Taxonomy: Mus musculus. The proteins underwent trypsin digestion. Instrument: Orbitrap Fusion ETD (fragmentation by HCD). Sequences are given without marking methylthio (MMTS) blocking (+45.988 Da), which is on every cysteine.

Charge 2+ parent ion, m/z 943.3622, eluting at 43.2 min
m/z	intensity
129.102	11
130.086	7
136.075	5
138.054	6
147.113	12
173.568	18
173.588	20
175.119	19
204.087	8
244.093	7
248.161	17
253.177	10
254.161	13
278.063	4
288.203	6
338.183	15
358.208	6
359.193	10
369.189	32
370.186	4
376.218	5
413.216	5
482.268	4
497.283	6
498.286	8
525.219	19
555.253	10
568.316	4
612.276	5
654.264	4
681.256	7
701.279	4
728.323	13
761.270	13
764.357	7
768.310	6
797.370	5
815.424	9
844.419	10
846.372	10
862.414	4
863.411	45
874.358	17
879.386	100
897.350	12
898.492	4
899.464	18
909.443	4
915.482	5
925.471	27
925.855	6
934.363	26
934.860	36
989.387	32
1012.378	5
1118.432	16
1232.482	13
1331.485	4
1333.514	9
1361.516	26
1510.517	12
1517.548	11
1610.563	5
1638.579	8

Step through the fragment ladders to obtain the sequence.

The precursor's neutral mass is 1884.710 Da, given m/z 943.3622 and charge 2+.

Take water plus a proton (19.018) as the start and read the y series from the C-terminus:
y1 147.113: +128.095 = K
y2 248.161: +101.048 = T
y3 376.218: +128.057 = Q
y4 525.219: +149.001 = C(+45.99)
y5 654.264: +129.045 = E
y6 768.310: +114.046 = N
y7 897.350: +129.040 = E
y8 1012.378: +115.028 = D
y? 1331.485: +319.107 = a gap, not read here
y? 1517.548: +186.063 = perhaps W, or A + D, or E + G (order unknown)
From the last y ion to the intact peptide (MH+): 368.17 = a gap, not read here

Take a proton (1.007) as the start and read the b series from the N-terminus:
b2 254.161: +253.154 = perhaps P + R (order unknown)
b3 369.189: +115.028 = D
b? 555.253: +186.064 = perhaps W, or A + D, or E + G (order unknown)
b? 612.276: +57.023 = G
b? 761.270: +148.994 = C(+45.99)
b? 874.358: +113.088 = L/I
b? 989.387: +115.029 = D
b? 1118.432: +129.045 = E
b? 1232.482: +114.050 = N
b? 1361.516: +129.034 = E
b? 1510.517: +149.001 = C(+45.99)
b? 1638.579: +128.062 = Q
Final b -> MH+ less water: 229.13 = perhaps K + T (order unknown)

Result: {253.154}D{186.064}GCLDENECQTK, incomplete where a mass is shown. Read L as L or I.

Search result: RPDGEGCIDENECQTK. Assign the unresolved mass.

The gap of 253.154 is RP, calculated 253.154.
The gap of 186.064 is GE, calculated 186.064.
The peptide's calculated mass is 1884.711 Da.

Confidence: almost certain, 99%
Fragment annotation:
147.113 y1
248.161 y2
376.218 y3
525.219 y4
654.264 y5
768.310 y6
897.350 y7
1012.378 y8
1331.485 y11
1517.548 y13
254.161 b2
369.189 b3
555.253 b5
612.276 b6
761.270 b7
874.358 b8
989.387 b9
1118.432 b10
1232.482 b11
1361.516 b12
681.256 b12++
1510.517 b13
1638.579 b14
129.102 y1-H2O
130.086 y1-NH3
358.208 y3-H2O
359.193 y3-NH3
1333.514 a12
934.363 precursor-H2O++
934.860 precursor-NH3++
244.093 int. EN
278.063 int. CQ